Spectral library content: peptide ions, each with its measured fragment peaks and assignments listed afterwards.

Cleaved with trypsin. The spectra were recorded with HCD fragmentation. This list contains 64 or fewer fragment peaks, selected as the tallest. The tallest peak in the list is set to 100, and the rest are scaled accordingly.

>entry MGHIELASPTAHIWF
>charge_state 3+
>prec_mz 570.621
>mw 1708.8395
# mz	Relative intensity	annotation
102.055	6	Imm-E
104.053	11	Imm-M
110.071	100	Imm-H
120.081	59	Imm-F
130.065	12
136.076	7
156.077	5
157.097	6
157.134	10
159.077	5	int. AS
159.092	59	Imm-W
166.087	32	y1
171.113	5
181.109	5	int. AH-CO
187.108	12
195.088	8	int. GH
209.103	8	int. AH
223.156	15	int. HI-CO
227.273	11
243.134	5	int. IE
251.150	23	int. HI
284.631	5	b5++
292.141	5	int. TAH-H2O
310.151	15	int. TAH
320.136	7
322.189	10	int. AHI
326.128	44	b3
327.177	7
335.139	28
338.146	9
339.690	9
352.168	8	y2
353.687	11
379.209	14
407.204	45	int. PTAH
411.218	11	a4
423.235	11	int. TAHI
433.219	6
436.227	10	y7++
437.217	7	int. GHIE
439.212	17	b4
492.294	13
494.238	6
510.252	6	b10-H2O++
520.288	37	int. PTAHI
540.261	7	a5
550.297	6
568.255	50	b5
607.320	7
609.313	8
621.336	6
639.293	13
653.345	7	a6
655.285	5
678.370	6
681.339	34	b6
706.367	10	int. PTAHIW
724.380	5	a7
726.328	6
752.376	21	b7
821.400	5	b8-H2O
839.409	9	b8
871.451	12	y7
1090.540	7	b11-H2O
Confidence in the match: 99%

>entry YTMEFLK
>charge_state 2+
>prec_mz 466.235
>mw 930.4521
# mz	Relative intensity	annotation
104.053	3	Imm-M
110.071	2
119.049	6
120.081	5	Imm-F
129.102	8	y1-H2O
130.086	6	y1-NH3
136.076	100	Imm-Y
147.044	1
147.113	12	y1
157.097	2
167.053	2
175.087	1
175.119	2
192.102	24
202.086	4
205.101	4	int. TM-CO
215.085	2	int. TM-H2O
226.083	1
227.276	1
233.096	7	int. TM
233.165	3	int. FL-CO
237.124	16	a2
242.186	2	y2-H2O
247.108	2	b2-H2O
249.124	2	int. EF-CO
260.197	10	y2
261.091	13	int. ME
261.160	2	int. FL
265.119	3	b2
277.119	3	int. EF
344.127	1	int. TME-H2O
347.193	1
359.240	2
362.138	9	int. TME
372.122	2
390.203	1	int. EFL
407.266	10	y3
408.159	12	int. MEF
456.753	2
474.268	2
475.271	2
481.212	2
491.198	1
509.208	4	int. TMEF
518.298	3	y4-H2O
532.318	1
536.309	7	y4
587.352	1
588.355	2
645.401	2
667.349	15	y5
687.421	1
768.397	17	y6
778.380	2
Confidence in the match: 99%

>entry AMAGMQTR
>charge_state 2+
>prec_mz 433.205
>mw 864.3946
# mz	Relative intensity	annotation
101.071	4	Imm-Q
102.055	5
104.053	12	Imm-M
110.071	54
112.087	6	Imm-R-NH3
113.071	5
115.087	6
116.071	7
120.081	6
127.087	87
129.102	10
130.086	6
131.081	4
136.075	5
138.066	3
147.113	7
155.082	5
156.077	25
158.092	32	y1-NH3
159.076	5
175.090	70	a2
175.119	100	y1
178.134	5
203.085	19	b2
213.087	3
223.155	14
226.119	5
227.102	3
227.276	11
231.098	6
241.082	7
244.165	10
251.150	10
259.092	6
259.141	3	y2-NH3
260.106	5	int. MQ
269.125	6
276.166	4	y2
287.135	3
304.161	67
305.181	3
314.146	4
327.167	4
355.161	4
369.187	3
380.157	6
389.220	4
398.167	20
404.225	8	y3
415.194	37
416.178	18
451.232	3
500.211	3
501.214	3
535.265	6	y4
592.287	41	y5
613.296	3
614.298	5
646.297	4	y6-NH3
663.324	100	y6
727.381	3
765.353	4
767.337	6
794.361	4	y7
Confidence in the match: 99%

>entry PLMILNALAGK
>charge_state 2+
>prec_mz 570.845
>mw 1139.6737
# mz	Relative intensity	annotation
101.071	5
102.055	9
104.053	5	Imm-M
110.071	23
120.081	22
127.087	3
129.102	17	y1-H2O
130.086	5	y1-NH3
136.076	10
143.118	3
147.113	14	y1
156.077	9
157.134	4	int. AL-CO
159.092	3
169.134	5
171.113	3
171.149	7
175.119	6
183.149	100	a2
185.129	2	int. AL
185.165	3
186.087	4	int. NA
186.124	6	y2-H2O
187.108	14	y2-NH3
199.181	4
201.123	4
204.134	13	y2
211.144	70	b2
215.103	3
217.137	11	int. LM-CO
227.280	7
228.134	8	int. LN
244.093	5
245.132	8	int. LM
257.125	4
275.172	21	y3
299.172	16	int. LNA
341.218	3	int. ILN
342.185	20	b3
343.161	5
358.216	4	int. LMI
370.209	6	int. NALA
384.201	3
384.260	3
388.255	13	y4
395.229	3
412.255	10	int. ILNA
427.274	5	a4
430.212	4
455.267	5	b4
459.293	9	y5
483.293	2
525.339	3
526.266	4
543.296	10
573.336	17	y6
639.355	4
656.379	5
682.396	3	b6
686.420	28	y7
753.434	4	b7
799.504	22	y8
930.544	39	y9
1043.627	15	y10
Confidence in the match: 99%